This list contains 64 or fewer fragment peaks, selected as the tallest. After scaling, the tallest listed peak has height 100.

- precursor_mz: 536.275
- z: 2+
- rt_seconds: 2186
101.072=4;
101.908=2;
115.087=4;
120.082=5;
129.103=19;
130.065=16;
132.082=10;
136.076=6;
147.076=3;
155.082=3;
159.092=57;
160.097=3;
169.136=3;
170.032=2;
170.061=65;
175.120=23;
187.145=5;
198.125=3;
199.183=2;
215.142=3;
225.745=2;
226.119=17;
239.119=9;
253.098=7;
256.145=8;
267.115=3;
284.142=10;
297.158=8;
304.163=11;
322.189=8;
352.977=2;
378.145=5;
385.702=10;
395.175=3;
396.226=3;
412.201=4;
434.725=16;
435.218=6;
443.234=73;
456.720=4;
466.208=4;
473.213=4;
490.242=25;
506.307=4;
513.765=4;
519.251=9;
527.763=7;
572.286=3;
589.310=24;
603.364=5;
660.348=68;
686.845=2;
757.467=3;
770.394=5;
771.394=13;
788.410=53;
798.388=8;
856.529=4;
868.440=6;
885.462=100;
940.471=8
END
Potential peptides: {"WPQAVWER": "99%"}
Chemical formula: C51H70N14O12
Share of listed intensity explained: 68%
Backbone bonds with an ion: 7 of 7
Protein match: Ferredoxin (SAMN02745219_02238, A0A1M6I7X9)
Position in protein: 341-348
Neutral mass: 1070.535 Da
Peptide ends: one end was not made by the enzyme
Residues the ladder does not order: none
What each peak is:
101.072 Imm-Q
159.092 Imm-W
160.097 Imm-W M+1
175.120 y1+
198.125 int(PQ-CO)
226.119 int(PQ)
256.145 a2+
284.142 b2+
297.158 int(PQA)
304.163 y2+
385.702 y6-H2O++
395.175 b3-NH3+
396.226 int(PQAV)
412.201 b3+
434.725 y7-NH3++
443.234 y7++
466.208 b4-NH3+
473.213 y3-NH3+
490.242 y3+
527.763 parent-NH3++
572.286 y4-NH3+
589.310 y4+
660.348 y5+
770.394 y6-H2O+
788.410 y6+
868.440 y7-NH3+
885.462 y7+

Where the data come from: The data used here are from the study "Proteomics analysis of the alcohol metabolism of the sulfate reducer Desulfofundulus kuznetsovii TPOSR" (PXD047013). Species sampled: Desulfofundulus sp. TPOSR. Sample details: strain: TPOSR (DSM 110707); genome: GCF_011393055.1; material: cells; treatment: lactate (20 mM) as electron donor; time: mid-exponential phase. Enzymatic digestion was performed using trypsin. Recorded with HCD fragmentation (instrument: Orbitrap Exploris 480).